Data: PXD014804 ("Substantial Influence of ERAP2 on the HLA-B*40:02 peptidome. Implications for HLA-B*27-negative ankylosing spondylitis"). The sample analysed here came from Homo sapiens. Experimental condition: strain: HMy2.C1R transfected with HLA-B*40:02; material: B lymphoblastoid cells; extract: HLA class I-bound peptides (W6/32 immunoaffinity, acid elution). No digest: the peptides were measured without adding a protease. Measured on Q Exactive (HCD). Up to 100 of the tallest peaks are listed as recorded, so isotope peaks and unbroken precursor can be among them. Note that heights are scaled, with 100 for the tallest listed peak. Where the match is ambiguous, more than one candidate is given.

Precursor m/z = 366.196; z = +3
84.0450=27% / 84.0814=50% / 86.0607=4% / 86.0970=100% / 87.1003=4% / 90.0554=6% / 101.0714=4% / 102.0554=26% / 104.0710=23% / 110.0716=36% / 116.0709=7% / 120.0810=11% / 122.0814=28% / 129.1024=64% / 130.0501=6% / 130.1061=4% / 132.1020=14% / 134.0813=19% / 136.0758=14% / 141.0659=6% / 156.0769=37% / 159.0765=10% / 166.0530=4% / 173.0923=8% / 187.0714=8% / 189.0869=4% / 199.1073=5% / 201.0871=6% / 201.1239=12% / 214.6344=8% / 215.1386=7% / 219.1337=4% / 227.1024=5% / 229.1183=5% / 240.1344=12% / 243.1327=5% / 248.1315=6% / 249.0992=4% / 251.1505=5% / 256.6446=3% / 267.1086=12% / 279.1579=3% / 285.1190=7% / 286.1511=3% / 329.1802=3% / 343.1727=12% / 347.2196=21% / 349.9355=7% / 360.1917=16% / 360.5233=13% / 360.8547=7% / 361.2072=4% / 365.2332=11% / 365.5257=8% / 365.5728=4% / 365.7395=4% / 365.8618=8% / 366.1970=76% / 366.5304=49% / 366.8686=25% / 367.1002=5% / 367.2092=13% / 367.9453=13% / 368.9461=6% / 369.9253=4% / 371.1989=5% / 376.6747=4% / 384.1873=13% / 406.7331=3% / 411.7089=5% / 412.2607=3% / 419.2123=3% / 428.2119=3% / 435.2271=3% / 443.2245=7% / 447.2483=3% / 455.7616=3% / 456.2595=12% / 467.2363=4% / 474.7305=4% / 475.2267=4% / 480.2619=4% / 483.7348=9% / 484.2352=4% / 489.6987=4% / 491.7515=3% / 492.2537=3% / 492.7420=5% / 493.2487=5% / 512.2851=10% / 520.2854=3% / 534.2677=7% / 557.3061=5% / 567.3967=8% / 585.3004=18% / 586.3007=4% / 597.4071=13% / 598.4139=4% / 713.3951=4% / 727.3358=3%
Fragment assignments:
m/z 86.0970: L/I immonium
m/z 366.1970: precursor^3
m/z 84.0814: K-NH3 immonium
m/z 366.5304: precursor^3+i
m/z 156.0769: y1
m/z 110.0716: H immonium
m/z 84.0450: E-H2O immonium
m/z 102.0554: E immonium
m/z 366.8686: precursor^3+2i
m/z 585.3004: b5
m/z 360.1917: precursor-H2O^3
m/z 384.1873: y3
m/z 360.5233: precursor-H2O^3+i
m/z 343.1727: b3
m/z 456.2595: b4
m/z 267.1086: y2-H2O
m/z 512.2851: y4
m/z 159.0765: a2
m/z 187.0714: b2
m/z 285.1190: y2
m/z 360.8547: precursor-H2O^3+2i
m/z 248.1315: y4-NH3^2
m/z 557.3061: a5
m/z 87.1003: L/I immonium+i
m/z 713.3951: b6
m/z 586.3007: b5+i
m/z 256.6446: y4^2
m/z 406.7331: b7^2
m/z 520.2854: y8^2
m/z 447.2483: y7-NH3^2
m/z 455.7616: y7^2
Proposed sequence: GERIEKVEH, high
Molecular formula: C46H77N15O16; Calculated monoisotopic mass: 1095.5673 Da; Matched intensity: 53%; Cleavages seen: 8 of 8; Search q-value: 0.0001; Species: Homo sapiens; Residues whose order the peaks leave open: none